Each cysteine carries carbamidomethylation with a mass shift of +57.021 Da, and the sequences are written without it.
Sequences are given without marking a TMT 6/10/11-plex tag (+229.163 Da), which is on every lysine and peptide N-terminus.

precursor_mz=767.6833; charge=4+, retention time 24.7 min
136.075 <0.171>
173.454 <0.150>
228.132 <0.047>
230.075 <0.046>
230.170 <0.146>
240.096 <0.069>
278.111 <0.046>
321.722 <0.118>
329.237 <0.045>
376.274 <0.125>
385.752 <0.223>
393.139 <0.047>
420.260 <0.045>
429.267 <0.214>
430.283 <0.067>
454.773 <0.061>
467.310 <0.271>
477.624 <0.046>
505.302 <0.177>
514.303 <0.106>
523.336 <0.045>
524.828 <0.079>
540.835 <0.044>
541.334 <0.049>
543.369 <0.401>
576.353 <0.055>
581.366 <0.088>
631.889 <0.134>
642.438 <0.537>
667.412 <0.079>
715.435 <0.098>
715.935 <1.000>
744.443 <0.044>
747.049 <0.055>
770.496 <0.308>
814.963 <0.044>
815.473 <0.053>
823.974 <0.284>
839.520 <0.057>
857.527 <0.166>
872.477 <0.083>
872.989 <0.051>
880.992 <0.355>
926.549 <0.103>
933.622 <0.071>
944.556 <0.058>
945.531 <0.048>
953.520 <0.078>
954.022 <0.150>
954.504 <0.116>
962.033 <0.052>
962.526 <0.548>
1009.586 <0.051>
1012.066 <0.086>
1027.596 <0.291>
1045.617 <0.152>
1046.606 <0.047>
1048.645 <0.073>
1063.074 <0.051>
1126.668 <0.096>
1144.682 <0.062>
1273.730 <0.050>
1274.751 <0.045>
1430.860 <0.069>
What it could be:
  VTIVQSSTVYNDTPATIDKAEK (65%)
  VTIVQSSTVYNDTPATLDKAEK (35%)
Mass alone cannot separate the I and L versions.
Fragment matches, taking the likeliest candidate: y_1 +K 376.274, y_3 +AE 576.353, y_4 +K 933.622, y_4^2 467.310, y_5 +D 1048.645, y_5^2 524.828, y_6^2 +I 581.366, y_7^2 +T 631.889, y_8^2 +A 667.412, y_9 +P 1430.860, y_9^2 715.935, y_9^3 477.624, y_11^2 +DT 823.974, y_12^2 +N 880.992, y_13^2 +Y 962.526, y_14^2 +V 1012.066, b_1 +V 329.237, b_2 +T 430.283, b_3 +I 543.369, b_4 +V 642.438, b_5 +Q 770.496, b_6 +S 857.527, b_7 +S 944.556, b_8 +T 1045.617, b_9 +V 1144.682, y_11-H2O^2 814.963, y_11-NH3^2 815.473, y_12-NH3^2 872.477, y_13-H2O^2 953.520, y_13-NH3^2 954.022, b_6-H2O 839.520, b_7-H2O 926.549, b_8-H2O 1027.596, b_9-H2O 1126.668, int(VQ) 228.132, int(ND) 230.075, int(YN) 278.111, int(YND) 393.139, imm Y 136.075, tag ion 230.170

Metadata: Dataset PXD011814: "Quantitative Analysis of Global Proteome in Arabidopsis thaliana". The origin of the sample is Arabidopsis thaliana. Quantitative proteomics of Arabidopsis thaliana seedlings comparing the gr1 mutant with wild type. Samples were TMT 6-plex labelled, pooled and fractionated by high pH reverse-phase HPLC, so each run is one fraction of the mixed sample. Experimental condition: material: seedling. Protease used: trypsin. Spectra were acquired by HCD fragmentation; the instrument was Q Exactive.